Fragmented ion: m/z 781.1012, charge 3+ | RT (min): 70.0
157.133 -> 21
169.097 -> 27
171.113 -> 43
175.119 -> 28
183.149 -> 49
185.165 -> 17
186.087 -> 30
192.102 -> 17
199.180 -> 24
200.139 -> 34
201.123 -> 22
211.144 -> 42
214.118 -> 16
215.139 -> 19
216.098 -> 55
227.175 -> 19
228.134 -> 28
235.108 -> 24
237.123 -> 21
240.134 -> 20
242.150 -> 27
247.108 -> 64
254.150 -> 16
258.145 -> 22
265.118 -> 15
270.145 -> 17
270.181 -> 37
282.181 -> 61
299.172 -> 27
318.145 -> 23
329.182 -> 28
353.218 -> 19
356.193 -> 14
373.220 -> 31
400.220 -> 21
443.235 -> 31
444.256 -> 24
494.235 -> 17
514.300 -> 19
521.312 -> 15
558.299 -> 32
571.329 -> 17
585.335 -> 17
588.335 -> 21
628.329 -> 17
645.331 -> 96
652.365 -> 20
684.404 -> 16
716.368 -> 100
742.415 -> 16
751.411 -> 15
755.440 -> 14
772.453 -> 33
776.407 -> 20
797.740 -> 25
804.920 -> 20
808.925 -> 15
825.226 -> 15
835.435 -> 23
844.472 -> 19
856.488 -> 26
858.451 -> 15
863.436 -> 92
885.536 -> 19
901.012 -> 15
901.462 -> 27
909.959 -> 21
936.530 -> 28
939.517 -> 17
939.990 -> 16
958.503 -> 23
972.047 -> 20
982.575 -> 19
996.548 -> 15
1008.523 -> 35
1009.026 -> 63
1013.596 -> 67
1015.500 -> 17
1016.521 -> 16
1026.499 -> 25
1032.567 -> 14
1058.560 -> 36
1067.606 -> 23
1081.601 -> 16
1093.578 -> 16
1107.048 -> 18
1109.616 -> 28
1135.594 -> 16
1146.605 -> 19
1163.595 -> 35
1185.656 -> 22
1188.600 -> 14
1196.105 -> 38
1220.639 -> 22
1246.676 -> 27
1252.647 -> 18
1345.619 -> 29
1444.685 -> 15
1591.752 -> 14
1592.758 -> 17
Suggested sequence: GGVGQAAISVALAHGLTVFTTVGSK
Probability correct: 0.90
Other candidates: none
Chemical formula: C104H173N29O32
Precursor mass error: +0.7 ppm
Share of listed intensity explained: 7%
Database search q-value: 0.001
Cleavage: one end was not made by the enzyme
Order taken from the database: G1-V3, G4-Q5, S9-A13, G15-L16, T17-K25
Assigned peaks: 939.517 [y9] | 1109.616 [y11] | 1246.676 [y12] | 844.472 [y17²⁺] | 901.012 [y18²⁺] | 936.530 [y19²⁺] | 972.047 [y20²⁺] | 214.118 [b3] | 742.415 [y15-H2O²⁺]

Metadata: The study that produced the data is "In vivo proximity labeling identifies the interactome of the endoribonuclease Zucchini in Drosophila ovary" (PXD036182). Sample from Drosophila melanogaster. The sample: material: ovary; genotype: transgenic Zucchini-TurboID; treatment: bait: Zucchini-TurboID; extract: streptavidin-enriched biotinylated peptides. Enzymatic digestion was performed using trypsin. The spectra come from Orbitrap Eclipse, and fragmentation was by HCD.